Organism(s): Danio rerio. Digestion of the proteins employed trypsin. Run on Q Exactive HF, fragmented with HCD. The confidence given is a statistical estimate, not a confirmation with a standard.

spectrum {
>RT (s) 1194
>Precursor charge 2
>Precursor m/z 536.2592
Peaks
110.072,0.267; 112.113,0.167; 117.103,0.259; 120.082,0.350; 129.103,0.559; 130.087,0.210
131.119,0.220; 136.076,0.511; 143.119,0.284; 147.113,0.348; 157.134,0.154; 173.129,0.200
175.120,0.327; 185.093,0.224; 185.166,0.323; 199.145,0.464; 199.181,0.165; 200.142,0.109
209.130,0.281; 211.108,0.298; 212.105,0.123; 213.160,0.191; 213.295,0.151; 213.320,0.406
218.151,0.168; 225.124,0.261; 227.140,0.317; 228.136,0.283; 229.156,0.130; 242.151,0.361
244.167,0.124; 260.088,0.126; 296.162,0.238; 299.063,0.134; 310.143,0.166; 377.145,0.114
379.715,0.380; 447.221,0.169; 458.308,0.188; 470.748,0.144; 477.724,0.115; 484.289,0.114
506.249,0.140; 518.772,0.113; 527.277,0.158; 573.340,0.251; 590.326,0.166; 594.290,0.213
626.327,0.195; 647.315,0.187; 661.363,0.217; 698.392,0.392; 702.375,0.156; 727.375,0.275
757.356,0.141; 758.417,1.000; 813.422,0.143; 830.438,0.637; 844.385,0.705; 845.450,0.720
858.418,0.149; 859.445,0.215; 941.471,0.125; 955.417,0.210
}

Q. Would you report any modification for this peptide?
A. No, nothing to report.

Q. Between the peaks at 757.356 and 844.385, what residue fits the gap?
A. They sit 87.029 apart, and that matches serine (S) (residue mass 87.032).

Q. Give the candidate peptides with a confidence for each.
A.
#1 VQSYFNDAK (confidence 0.99)

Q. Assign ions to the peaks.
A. 147.11 = y1 +K; 218.15 = y2 +A; 447.22 = y4 +ND; 594.29 = y5 +F; 757.36 = y6 +Y; 844.39 = y7 +S; 228.14 = b2 +VQ; 129.10 = y1-H2O; 130.09 = y1-NH3; 955.42 = y8-NH3; 477.72 = y8-H2O++; 211.11 = b2-NH3; 200.14 = a2; 377.15 = FND internal; 120.08 = imm. F; 136.08 = imm. Y

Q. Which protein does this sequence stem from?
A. Presenilin-associated rhomboid-like protein, mitochondrial isoform X1 (parlb, A0AC58HE40), residues 109 to 117.

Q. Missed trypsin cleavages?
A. Missed cleavages: none.

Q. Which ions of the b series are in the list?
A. b2.

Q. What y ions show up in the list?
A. y1, y2, y4, y5, y6 and y7.